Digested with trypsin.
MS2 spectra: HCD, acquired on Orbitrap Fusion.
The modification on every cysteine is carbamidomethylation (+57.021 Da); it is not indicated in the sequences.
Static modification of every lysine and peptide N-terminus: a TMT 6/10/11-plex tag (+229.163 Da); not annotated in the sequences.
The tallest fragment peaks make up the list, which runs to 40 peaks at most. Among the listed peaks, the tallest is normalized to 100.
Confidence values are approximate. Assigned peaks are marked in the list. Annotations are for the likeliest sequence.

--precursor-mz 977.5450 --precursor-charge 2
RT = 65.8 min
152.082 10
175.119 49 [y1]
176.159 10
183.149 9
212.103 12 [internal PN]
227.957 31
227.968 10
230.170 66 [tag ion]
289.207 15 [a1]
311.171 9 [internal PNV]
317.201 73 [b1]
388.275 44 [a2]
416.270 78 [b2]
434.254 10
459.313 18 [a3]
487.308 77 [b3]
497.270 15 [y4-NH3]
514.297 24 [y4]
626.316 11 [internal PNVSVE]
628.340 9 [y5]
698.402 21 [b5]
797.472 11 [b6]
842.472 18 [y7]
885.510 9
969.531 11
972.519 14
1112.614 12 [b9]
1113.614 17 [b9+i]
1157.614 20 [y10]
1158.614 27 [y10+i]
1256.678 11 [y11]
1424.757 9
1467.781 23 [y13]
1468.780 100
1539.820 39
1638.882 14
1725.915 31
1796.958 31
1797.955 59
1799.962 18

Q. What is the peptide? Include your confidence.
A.
  SVAPNVSVELTNPIER, probability 0.99

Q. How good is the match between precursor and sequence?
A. Calculated m/z 977.5440 implies an error of +1.0 ppm.

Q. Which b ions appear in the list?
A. b1, b2, b3, b5, b6 and b9.

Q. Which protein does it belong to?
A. leucine--tRNA ligase (LeuRS, Q8MRF8), residues 1069 to 1084; the same sequence is also encoded elsewhere (other genes: 1).